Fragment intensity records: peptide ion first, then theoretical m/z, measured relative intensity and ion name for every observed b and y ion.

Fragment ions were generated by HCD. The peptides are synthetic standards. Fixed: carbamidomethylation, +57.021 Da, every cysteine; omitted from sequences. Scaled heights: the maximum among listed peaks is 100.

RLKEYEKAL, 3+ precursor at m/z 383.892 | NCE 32
398.287,"100.0" [b3]
270.192,"90.0" [b2]
132.102,"79.0" [y1]
819.436,"75.0" [b6]
264.169,"55.0" [b4²⁺]
527.330,"50.0" [b4]
474.269,"49.0" [b7²⁺]
509.788,"44.0" [b8²⁺]
331.234,"35.0" [y3]
460.277,"23.0" [y4]
690.393,"21.0" [b5]
345.700,"16.0" [b5²⁺]
203.139,"14.0" [y2]
623.340,"14.0" [y5]
410.222,"8.0" [b6²⁺]
312.174,"6.0" [y5²⁺]

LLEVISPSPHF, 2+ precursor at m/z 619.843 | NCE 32
227.175,"100.0" [b2]
400.198,"91.0" [y3]
671.315,"91.0" [y6]
584.283,"89.0" [y5]
356.218,"82.0" [b3]
784.399,"67.0" [y7]
1012.510,"61.0" [y9]
883.467,"44.0" [y8]
455.286,"28.0" [b4]
303.145,"19.0" [y2]
487.230,"10.0" [y4]

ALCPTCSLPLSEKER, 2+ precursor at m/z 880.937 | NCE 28
708.861,"100.0" [y12²⁺]
788.877,"95.5" [y13²⁺]
1416.715,"68.2" [y12]
858.468,"63.6" [y7]
345.159,"27.3" [b3]
1058.584,"20.5" [y9]
1218.615,"13.6" [y10]
971.552,"9.1" [y8]
1319.662,"9.1" [y11]
432.257,"6.8" [y3]
609.811,"6.8" [y10²⁺]
648.331,"6.8" [y5]
903.406,"6.8" [b8]
175.119,"4.5" [y1]
185.128,"4.5" [b2]
561.299,"4.5" [y4]
660.335,"4.5" [y11²⁺]
790.322,"4.5" [b7]
845.419,"4.5" [y14²⁺]
304.162,"2.3" [y2]
1576.746,"2.3" [y13]